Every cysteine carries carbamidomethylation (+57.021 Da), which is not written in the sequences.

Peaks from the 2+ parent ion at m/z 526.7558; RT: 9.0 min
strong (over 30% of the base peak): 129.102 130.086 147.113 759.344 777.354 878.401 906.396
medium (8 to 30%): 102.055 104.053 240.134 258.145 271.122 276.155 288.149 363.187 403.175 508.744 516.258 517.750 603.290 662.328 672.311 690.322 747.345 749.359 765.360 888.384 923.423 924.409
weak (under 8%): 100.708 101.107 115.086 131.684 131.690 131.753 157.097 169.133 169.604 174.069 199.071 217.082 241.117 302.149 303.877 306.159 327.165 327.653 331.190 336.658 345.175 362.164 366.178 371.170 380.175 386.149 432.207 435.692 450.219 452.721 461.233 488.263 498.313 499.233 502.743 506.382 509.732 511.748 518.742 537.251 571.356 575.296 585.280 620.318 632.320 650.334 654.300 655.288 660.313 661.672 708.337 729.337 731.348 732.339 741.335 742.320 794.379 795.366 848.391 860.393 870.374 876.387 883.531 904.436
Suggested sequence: MRDLSSSEK, probability 0.99
Modifications: none | Calculated mass: 1051.4968 Da | Intensity explained: 83% | Backbone bonds with an ion: 8 of 8 | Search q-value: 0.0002 | Protein match: Dynactin subunit 1 (DCTN1, Q14203) | Residues: 377-385 | Species: Homo sapiens | Precursor neutral mass: 1051.497 Da | Order taken from the database: none
Peaks accounted for:
  147.11 y1
  276.16 y2
  363.19 y3
  450.22 y4
  537.25 y5
  650.33 y6
  765.36 y7
  461.23 y8++
  288.15 b2
  403.18 b3
  516.26 b4
  603.29 b5
  302.15 b5++
  690.32 b6
  777.35 b7
  906.40 b8
  129.10 y1-H2O
  130.09 y1-NH3
  258.15 y2-H2O
  345.18 y3-H2O
  432.21 y4-H2O
  632.32 y6-H2O
  747.35 y7-H2O
  904.44 y8-NH3
  452.72 y8-NH3++
  271.12 b2-NH3
  386.15 b3-NH3
  499.23 b4-NH3
  585.28 b5-H2O
  672.31 b6-H2O
  336.66 b6-H2O++
  759.34 b7-H2O
  380.18 b7-H2O++
  888.38 b8-H2O
  488.26 a4
  575.30 a5
  662.33 a6
  749.36 a7
  878.40 a8
  517.75 p-H2O++
  199.07 int(SE-H2O)
  217.08 int(SE)
  101.11 K immonium
  102.06 E immonium
  104.05 M immonium

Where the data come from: In terms of species, the sample is from Homo sapiens. Recorded for this sample: material: right atrium biopsy; clinical group: mitral valve regurgitation; fraction: 11. For digestion, trypsin was used. Mass spectrometer: Q Exactive. Fragmentation method: HCD.